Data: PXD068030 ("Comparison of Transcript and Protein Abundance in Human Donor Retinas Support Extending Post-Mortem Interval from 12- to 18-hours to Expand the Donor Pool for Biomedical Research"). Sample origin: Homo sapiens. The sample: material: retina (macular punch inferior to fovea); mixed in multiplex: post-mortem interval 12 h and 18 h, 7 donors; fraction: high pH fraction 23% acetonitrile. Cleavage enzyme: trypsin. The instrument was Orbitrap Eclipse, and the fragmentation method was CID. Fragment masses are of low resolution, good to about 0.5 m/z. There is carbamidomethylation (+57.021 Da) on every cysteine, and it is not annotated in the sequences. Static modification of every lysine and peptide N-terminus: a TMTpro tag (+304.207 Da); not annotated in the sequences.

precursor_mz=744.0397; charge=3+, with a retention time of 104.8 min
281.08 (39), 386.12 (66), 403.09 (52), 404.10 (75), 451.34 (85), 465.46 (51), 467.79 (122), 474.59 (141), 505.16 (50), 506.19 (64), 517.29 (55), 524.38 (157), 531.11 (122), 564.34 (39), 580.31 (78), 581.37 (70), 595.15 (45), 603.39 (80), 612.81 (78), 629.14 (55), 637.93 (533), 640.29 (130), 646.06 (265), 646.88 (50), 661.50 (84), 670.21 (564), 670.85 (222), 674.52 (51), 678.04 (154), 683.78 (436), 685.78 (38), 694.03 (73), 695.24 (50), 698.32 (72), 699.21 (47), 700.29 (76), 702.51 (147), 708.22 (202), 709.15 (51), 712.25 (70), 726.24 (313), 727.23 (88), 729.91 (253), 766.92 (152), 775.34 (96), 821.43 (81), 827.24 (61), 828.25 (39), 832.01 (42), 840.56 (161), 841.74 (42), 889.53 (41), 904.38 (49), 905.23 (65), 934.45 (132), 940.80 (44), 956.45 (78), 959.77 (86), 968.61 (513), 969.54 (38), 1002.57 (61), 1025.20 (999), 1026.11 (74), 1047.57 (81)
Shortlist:
1) DCPSGILNLEEFQQLY, 90%
Mass error: +1.1 ppm
Intensity explained: 40%
Bond coverage: 10 of 15
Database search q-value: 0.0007
Specificity: one end was not made by the enzyme
Matched peaks: 467.79: b6++ | 524.38: b7++ | 580.31: b2+ | 637.93: b9++ | 698.32: y5+ | 702.51: b10++ | 766.92: b11++ | 821.43: b5+ | 840.56: b12++ | 934.45: b6+ | 956.45: y7+ | 959.77: b14-H2O++ | 968.61: b14++ | 1025.20: b15++ | 1047.57: b7+